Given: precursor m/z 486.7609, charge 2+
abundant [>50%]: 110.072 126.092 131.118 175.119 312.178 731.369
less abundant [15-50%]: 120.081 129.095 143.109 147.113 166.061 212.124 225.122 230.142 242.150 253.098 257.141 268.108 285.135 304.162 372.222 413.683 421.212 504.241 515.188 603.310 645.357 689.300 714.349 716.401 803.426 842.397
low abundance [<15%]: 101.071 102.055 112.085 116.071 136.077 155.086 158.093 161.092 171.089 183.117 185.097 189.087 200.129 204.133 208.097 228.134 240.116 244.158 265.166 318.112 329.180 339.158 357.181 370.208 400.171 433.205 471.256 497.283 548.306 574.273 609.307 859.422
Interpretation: LQQVAEER
ID confidence: 0.99
Molecular formula: C40H69N13O15
Calculated monoisotopic mass: 971.5036 Da
Matched intensity: 33%
Observed mass: 971.507 Da
Residues the ladder does not order: none
Fragment assignments: {"101.071": "imm(Q)", "102.055": "imm(E)", "158.093": "y1-NH3", "175.119": "y1", "225.122": "b2-NH3", "242.150": "b2", "304.162": "y2", "357.181": "y6-H2O^2", "370.208": "b3", "421.212": "y7-H2O^2", "433.205": "y3", "504.241": "y4", "603.310": "y5", "714.349": "y6-NH3", "731.369": "y6", "842.397": "y7-NH3", "859.422": "y7"}

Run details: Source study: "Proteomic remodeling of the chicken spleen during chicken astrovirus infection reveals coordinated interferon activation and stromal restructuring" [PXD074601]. The sample analysed here came from Gallus gallus. Experimental condition: strain: specific-pathogen-free White Leghorn; material: spleen; time: 4 days post-infection. Proteins were subjected to digestion with trypsin. The mass spectrometer used for acquisition was Q Exactive.